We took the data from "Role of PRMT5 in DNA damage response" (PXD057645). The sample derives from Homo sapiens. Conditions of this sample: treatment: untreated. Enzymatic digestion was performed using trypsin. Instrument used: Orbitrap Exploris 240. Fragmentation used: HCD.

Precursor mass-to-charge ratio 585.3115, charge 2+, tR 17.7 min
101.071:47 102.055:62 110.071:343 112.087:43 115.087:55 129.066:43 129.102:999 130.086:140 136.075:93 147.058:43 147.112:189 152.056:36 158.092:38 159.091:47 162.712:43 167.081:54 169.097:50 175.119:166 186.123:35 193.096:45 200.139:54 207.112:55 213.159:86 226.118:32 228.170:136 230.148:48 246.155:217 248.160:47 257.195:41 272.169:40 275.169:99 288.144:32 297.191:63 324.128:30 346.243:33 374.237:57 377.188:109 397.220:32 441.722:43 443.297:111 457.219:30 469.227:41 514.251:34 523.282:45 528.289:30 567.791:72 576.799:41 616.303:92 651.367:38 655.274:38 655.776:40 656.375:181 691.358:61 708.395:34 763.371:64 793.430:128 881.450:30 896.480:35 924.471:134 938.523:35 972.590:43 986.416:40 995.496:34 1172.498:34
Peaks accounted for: {"175.12": "y1", "246.16": "y2", "656.38": "y6", "793.43": "y7", "397.22": "y7++", "377.19": "b3", "514.25": "b4", "924.47": "b8", "995.50": "b9", "158.09": "y1-NH3", "193.10": "a2", "576.80": "parent-NH3++", "102.06": "E immonium", "110.07": "H immonium", "112.09": "R-NH3 immonium", "136.08": "Y immonium"}
Matches:
1. GYRHPALEAR (prob. 0.90)
Monoisotopic mass: 1168.6101 Da
Precursor error: -1.4 ppm
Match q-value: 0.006
Protein's organism: Homo sapiens